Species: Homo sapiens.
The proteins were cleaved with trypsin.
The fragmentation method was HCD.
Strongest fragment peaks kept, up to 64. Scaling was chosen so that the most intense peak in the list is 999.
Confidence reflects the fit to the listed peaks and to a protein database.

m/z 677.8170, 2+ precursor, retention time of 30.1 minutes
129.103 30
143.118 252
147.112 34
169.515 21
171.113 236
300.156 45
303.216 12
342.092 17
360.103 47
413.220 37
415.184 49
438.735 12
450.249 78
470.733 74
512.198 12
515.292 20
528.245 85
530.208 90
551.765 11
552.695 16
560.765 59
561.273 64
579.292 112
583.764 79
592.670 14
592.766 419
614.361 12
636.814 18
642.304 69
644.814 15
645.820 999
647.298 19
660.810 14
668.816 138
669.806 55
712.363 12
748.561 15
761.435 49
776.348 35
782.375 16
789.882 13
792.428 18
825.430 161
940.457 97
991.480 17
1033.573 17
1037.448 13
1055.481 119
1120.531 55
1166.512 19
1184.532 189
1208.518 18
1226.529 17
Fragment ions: 147.112 (y_1 +K); 303.216 (y_2 +R); 450.249 (y_3 +M[Oxidation]); 579.292 (y_4 +E); 825.430 (y_6 +FV); 413.220 (y_6++); 940.457 (y_7 +D); 470.733 (y_7++); 1055.481 (y_8 +D); 528.245 (y_8++); 1184.532 (y_9 +E); 592.766 (y_9++); 642.304 (y_10++ +V); 171.113 (b_2 +AV); 300.156 (b_3 +E); 415.184 (b_4 +D); 530.208 (b_5 +D); 776.348 (b_7 +FV); 1208.518 (b_10 +EM[Oxidation]R); 129.103 (y_1-H2O); 515.292 (y_4-CH4SO); 614.361 (y_5-CH4SO); 761.435 (y_6-CH4SO); 438.735 (y_7-CH4SO++); 991.480 (y_8-CH4SO); 1120.531 (y_9-CH4SO); 1166.512 (y_9-H2O); 560.765 (y_9-CH4SO++); 583.764 (y_9-H2O++); 512.198 (b_5-H2O); 143.118 (a_2); 645.820 (precursor-CH4SO++); 668.816 (precursor-H2O++); 342.092 (EDD-H2O internal); 360.103 (EDD internal)
Interpretation: AVEDDFVEM[Oxidation]RK
Confidence: confident
Modified residues: oxidation on M9
Formula: C57H91N15O21S
Theoretical neutral mass: 1353.6235 Da
Precursor error: -3.0 ppm
From protein: Mini-chromosome maintenance complex-binding protein (MCMBP, Q9BTE3)
Residues: 572-582
Protein's organism: Homo sapiens
Residues the ladder does not order: F6-V7